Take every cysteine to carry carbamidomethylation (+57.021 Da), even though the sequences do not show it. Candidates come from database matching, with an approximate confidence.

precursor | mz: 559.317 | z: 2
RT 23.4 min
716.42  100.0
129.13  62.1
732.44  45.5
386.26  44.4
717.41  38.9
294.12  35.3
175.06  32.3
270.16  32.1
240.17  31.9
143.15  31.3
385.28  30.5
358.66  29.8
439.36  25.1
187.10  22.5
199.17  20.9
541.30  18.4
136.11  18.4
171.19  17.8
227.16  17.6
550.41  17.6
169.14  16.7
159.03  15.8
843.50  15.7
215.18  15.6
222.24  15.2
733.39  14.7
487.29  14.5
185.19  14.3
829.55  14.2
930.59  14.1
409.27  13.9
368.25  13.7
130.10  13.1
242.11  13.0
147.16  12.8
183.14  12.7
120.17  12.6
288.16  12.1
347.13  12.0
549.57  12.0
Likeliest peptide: EKQPLIDFK
Match confidence: 95%
Calculated mass: 1116.6179 Da
Matched intensity: 34%
Protein match: Tryptophan biosynthesis protein TrpCF (trpC, P57366)
Residues whose order the peaks leave open: E1-Q3, P4-I6
Labelled peaks: 129.13 [y1-H2O], 732.44 [y6], 386.26 [b3], 294.12 [y2], 240.17 [b2-H2O], 550.41 [precursor-H2O^2], 843.50 [y7-NH3], 733.39 [y6 13C], 409.27 [y3], 368.25 [b3-H2O], 147.16 [y1], 120.17 [imm. F]

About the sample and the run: The origin of the sample is Buchnera aphidicola str. APS (Acyrthosiphon pisum). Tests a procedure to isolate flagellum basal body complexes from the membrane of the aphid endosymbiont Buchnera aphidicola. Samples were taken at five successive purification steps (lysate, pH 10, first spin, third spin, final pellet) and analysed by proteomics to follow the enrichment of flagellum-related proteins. Recorded for this sample: strain: APS (symbiont of Acyrthosiphon pisum); material: Buchnera cells isolated from pea aphids; host: Acyrthosiphon pisum line LSR1, 4th instar. Proteolysis was carried out with trypsin. Spectra from Orbitrap Fusion. Fragment m/z values are accurate only to about 0.5.